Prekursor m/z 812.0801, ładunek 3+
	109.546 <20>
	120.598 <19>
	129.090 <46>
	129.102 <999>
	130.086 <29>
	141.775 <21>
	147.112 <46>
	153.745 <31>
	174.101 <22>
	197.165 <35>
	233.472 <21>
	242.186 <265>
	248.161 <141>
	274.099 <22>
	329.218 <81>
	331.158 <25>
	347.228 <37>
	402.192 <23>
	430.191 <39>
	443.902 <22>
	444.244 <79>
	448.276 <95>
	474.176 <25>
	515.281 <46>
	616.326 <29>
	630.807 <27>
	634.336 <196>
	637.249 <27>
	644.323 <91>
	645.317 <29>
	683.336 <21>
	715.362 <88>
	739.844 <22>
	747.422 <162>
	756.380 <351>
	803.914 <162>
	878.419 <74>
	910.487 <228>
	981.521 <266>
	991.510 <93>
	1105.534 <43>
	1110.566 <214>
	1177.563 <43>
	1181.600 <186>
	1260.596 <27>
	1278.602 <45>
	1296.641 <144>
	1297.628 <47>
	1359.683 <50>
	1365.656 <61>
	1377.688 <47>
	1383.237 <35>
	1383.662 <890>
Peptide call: KIEQENMKAEKPEFNVGDTVK - possible, 60% or another sequence or form - possible, 40%
Interpreted peaks: y1-H2O 129.102; y1-NH3 130.086; y1 147.112; b2 242.186; y3-H2O 329.218; y3 347.228; y4-H2O 444.244; y7-NH3 715.362; y10 1105.534
Probably mixed in: LKSDAEAYLGETVTK, 2+, precursor 812.92. Ions: y2 248.161; y4 448.276; b5 515.281; y6 634.336; b6 644.323; y7 747.422; y8 910.487; y9 981.521; b9 991.510; y10 1110.566; y11 1181.600; b13 1377.688; y13 1383.662

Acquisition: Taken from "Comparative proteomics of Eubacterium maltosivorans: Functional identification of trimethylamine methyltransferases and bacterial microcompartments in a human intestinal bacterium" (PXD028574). The sample analysed here came from Eubacterium maltosivorans. Recorded for this sample: material: cells; medium: basal medium with 2.5 g/L peptone and 2.5 g/L yeast extract; time: late exponential phase. The protease here was trypsin. Mass spectrometer: Orbitrap Exploris 480. Fragmentation method: HCD.